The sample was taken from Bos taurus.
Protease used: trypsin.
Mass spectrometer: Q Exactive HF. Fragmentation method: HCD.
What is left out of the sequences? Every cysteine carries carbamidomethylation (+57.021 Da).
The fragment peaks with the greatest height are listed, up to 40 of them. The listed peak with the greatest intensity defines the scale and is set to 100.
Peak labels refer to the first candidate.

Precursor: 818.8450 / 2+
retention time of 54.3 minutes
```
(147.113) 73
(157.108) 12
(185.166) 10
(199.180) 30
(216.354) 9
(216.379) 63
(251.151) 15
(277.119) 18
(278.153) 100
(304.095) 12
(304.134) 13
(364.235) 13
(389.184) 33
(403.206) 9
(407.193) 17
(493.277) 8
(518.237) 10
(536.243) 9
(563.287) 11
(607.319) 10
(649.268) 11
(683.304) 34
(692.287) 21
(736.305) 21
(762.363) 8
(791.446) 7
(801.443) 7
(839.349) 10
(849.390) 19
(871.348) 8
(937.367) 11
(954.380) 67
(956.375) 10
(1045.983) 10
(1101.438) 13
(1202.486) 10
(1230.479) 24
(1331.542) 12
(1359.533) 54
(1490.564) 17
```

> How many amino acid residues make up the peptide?
Number of residues: 13.

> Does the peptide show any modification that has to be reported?
No, nothing to report.

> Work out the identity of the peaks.
y1 = 147.113 | int EF = 277.119 | y2 = 278.153 | y3-H2O = 389.184 | y3 = 407.193 | y4-H2O = 518.237 | y4 = 536.243 | y5 = 683.304 | b6 = 692.287 | b7 = 839.349 | b8-NH3 = 937.367 | b8 = 954.380 | b9 = 1101.438 | a10 = 1202.486 | b10 = 1230.479 | y11-H2O = 1331.542 | b11 = 1359.533 | b12 = 1490.564

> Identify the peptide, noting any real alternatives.
RMMGSEFDFEEMK
How sure: 99%

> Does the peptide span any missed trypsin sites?
1, after R1.